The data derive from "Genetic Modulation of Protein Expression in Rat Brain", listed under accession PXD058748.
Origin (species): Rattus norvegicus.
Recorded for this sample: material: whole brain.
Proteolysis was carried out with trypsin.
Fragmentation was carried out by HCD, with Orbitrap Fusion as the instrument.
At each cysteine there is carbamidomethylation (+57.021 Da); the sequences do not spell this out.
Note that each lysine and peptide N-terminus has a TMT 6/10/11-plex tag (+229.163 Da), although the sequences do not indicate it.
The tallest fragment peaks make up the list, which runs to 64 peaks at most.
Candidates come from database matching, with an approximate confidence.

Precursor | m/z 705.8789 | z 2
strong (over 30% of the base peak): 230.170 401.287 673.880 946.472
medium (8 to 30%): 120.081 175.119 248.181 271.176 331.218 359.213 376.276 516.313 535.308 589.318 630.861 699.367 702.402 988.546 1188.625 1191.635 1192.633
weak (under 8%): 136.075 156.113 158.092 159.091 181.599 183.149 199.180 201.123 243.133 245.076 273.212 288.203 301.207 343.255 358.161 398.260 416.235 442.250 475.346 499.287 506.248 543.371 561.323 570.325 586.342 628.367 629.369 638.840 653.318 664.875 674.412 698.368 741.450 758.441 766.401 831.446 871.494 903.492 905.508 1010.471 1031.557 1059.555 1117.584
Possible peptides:
  EM(ox)FLEDILR: 0.99
Modified residues: oxidation on M2
Chemical formula: C60[13C]4H104N13[15N]O19S
Calculated mass: 1409.7427 Da
Precursor mass error: +0.4 ppm
Cleavages seen: 8 of 8
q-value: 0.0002
Source protein: 3'-5' RNA helicase YTHDC2 (Ythdc2, A0A8I5ZKH1)
Location: 381-389
Protein's organism: Rattus norvegicus
Labelled peaks:
120.081,immonium F
158.092,y1-NH3
175.119,y1
230.170,cleaved tag
271.176,y2-NH3
288.203,y2
331.218,a1
358.161,internal LED
359.213,b1
401.287,y3
442.250,b2-CH4SO
499.287,y4-NH3
506.248,b2
516.313,y4
589.318,b3-CH4SO
653.318,b3
673.880,precursor-CH4SO++
702.402,b4-CH4SO
758.441,y6
766.401,b4
831.446,b5-CH4SO
905.508,y7
946.472,b6-CH4SO
988.546,y8-CH4SO
1010.471,b6
1059.555,b7-CH4SO